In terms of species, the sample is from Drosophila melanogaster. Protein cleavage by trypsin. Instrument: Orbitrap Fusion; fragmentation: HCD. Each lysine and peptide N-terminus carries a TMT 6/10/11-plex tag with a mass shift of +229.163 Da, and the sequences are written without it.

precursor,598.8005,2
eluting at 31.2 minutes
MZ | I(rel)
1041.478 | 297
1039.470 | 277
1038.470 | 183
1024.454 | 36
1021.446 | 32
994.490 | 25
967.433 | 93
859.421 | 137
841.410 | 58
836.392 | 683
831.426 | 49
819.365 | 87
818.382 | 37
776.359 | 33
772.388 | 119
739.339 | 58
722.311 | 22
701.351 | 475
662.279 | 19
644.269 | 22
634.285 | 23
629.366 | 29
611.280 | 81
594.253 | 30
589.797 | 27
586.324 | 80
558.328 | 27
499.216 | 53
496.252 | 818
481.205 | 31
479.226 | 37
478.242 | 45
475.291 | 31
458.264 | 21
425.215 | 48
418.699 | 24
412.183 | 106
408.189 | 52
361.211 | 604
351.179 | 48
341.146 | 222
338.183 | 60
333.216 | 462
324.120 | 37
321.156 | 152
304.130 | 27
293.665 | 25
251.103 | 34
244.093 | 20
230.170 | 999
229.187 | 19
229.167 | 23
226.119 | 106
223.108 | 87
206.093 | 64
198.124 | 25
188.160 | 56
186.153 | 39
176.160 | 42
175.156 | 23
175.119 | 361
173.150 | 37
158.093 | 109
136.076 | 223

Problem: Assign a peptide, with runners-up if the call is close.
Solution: MPQDASYR
Probability: 99%

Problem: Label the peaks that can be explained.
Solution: 136.076 Y immonium; 158.093 y1-NH3; 175.119 y1; 198.124 int. PQ-CO; 223.108 int. SY-CO; 226.119 int. PQ; 230.170 tag ion; 244.093 int. QD; 251.103 int. SY; 321.156 y2-NH3; 333.216 a1; 338.183 y2; 341.146 int. PQD; 361.211 b1; 408.189 y3-NH3; 412.183 int. PQDA; 418.699 y7^2+; 425.215 y3; 458.264 b2; 478.242 y4-H2O; 479.226 y4-NH3; 496.252 y4; 499.216 int. PQDAS; 558.328 a3; 586.324 b3; 589.797 prec-H2O^2+; 594.253 y5-NH3; 611.280 y5; 662.279 int. PQDASY; 701.351 b4; 722.311 y6-NH3; 739.339 y6; 772.388 b5; 818.382 y7-H2O; 819.365 y7-NH3; 831.426 a6; 836.392 y7; 841.410 b6-H2O; 859.421 b6

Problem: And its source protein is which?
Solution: NADH dehydrogenase (Ubiquinone) 13 kDa B subunit (ND-13B, Q9VTB4), residues 38 to 45.

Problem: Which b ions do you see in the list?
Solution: b1, b2, b3, b4, b5 and b6.

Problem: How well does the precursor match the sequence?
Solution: By calculation the m/z is 598.8002, which means an error of +0.5 ppm.